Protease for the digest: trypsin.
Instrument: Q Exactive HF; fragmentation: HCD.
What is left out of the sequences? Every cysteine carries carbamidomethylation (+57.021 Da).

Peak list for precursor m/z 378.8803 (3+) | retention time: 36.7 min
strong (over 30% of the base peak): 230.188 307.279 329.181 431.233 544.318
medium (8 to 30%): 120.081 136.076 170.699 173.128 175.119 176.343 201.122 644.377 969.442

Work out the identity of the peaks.
136.076 = imm. Y, 173.128 = a2, 175.119 = y1, 201.122 = b2, 329.181 = b3, 431.233 = y3, 544.318 = y4

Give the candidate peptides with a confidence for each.
SIQYVLQQR (0.99)

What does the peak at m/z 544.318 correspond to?
At m/z 544.318: y4, corresponding to the last 4 residues (LQQR), charge 1+.